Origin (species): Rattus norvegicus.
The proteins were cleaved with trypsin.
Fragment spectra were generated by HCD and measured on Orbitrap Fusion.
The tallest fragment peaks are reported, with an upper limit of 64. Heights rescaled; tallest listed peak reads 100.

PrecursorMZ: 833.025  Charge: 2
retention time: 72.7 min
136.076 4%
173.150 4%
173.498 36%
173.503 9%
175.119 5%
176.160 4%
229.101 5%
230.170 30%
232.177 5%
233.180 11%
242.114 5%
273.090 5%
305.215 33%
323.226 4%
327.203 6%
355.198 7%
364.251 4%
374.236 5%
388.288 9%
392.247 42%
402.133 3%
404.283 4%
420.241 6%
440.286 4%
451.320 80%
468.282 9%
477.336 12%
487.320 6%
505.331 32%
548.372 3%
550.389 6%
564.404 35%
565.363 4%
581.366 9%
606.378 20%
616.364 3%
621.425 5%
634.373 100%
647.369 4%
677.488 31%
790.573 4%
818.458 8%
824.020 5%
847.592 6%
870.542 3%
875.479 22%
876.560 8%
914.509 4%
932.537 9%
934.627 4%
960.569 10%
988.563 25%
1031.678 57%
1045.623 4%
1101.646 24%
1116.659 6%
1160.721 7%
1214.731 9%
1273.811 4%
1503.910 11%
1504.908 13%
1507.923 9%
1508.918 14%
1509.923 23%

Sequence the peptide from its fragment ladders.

The 2+ precursor at m/z 833.025 corresponds to a neutral mass of 1664.035 Da.

y series, read from the C-terminus, starting from water plus a proton (19.018):
y1 451.320: +432.302 = K(+304.21)
y2 564.404: +113.084 = L/I
y3 677.488: +113.084 = L/I
y4 790.573: +113.085 = L/I
y5 847.592: +57.019 = G
y6 934.627: +87.035 = S
y7 1031.678: +97.051 = P
y8 1160.721: +129.043 = E
y9 1273.811: +113.090 = L/I
Taking the last y ion from MH+ leaves 391.23 = S with the terminal +304.21

Series: b; read from: N-terminus; start: a proton (1.007):
b1 392.247: +391.240 = S with the terminal +304.21
b2 505.331: +113.084 = L/I
b3 634.373: +129.042 = E
b5 818.458: +184.085 = tentatively P + S, order unknown
b6 875.479: +57.021 = G
b7 988.563: +113.084 = L/I
b8 1101.646: +113.083 = L/I
b9 1214.731: +113.085 = L/I
MH+ less water exceeds the last b ion by 432.30, corresponding to K(+304.21)

Assigned peptide (tmtpro)-SLEPSGILLK(tmtpro), theoretical mass 1664.037 Da. The mass differences alone cannot distinguish L from I.

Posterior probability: 99%
Fragment assignments:
m/z 242.114: PSG internal
m/z 305.215: whole tag
m/z 355.198: PSGI internal
m/z 364.251: a1
m/z 392.247: b1
m/z 451.320: y1
m/z 468.282: PSGIL internal
m/z 477.336: a2
m/z 487.320: b2-H2O
m/z 505.331: b2
m/z 564.404: y2
m/z 581.366: PSGILL internal
m/z 606.378: a3
m/z 616.364: b3-H2O
m/z 634.373: b3
m/z 677.488: y3
m/z 790.573: y4
m/z 818.458: b5
m/z 824.020: p-H2O++
m/z 847.592: y5
m/z 875.479: b6
m/z 934.627: y6
m/z 960.569: a7
m/z 988.563: b7
m/z 1031.678: y7
m/z 1101.646: b8
m/z 1160.721: y8
m/z 1214.731: b9
m/z 1273.811: y9
Likely interfering peptide: (tmtpro)-DLNSVVIAVK(tmtpro)/2 at m/z 833.52, with y2 550.389, y3 621.425, b3 647.369, b6 932.537, b7 1045.623, b8 1116.659